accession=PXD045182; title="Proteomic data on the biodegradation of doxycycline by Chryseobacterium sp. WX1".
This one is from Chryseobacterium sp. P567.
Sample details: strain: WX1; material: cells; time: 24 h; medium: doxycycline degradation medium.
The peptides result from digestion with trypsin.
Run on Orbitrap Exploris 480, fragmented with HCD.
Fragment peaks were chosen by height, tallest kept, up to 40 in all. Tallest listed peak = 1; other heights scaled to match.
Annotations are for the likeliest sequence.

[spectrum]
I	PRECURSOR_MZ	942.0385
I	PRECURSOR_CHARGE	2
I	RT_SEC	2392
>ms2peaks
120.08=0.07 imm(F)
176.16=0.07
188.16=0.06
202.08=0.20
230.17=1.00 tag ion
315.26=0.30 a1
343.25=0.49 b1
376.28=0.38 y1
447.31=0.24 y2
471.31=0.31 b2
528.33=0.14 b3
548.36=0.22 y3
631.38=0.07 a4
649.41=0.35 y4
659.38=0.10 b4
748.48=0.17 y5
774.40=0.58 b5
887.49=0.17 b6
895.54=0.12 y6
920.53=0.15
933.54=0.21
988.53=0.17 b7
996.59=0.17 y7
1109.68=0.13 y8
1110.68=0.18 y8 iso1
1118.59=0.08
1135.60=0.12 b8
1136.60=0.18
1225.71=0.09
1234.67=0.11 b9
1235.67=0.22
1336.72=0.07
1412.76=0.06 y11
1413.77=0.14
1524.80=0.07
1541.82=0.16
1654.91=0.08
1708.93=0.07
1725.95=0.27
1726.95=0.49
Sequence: (+229.16)-IQGMDITFVTTAK(+229.16)
Confidence: 99%
Elemental formula: C79[13C]8H145N17[15N]2O24S
Mass error: -0.8 ppm
Matched intensity: 68%
Backbone bonds with an ion: 12 of 12
Residues whose order the peaks leave open: none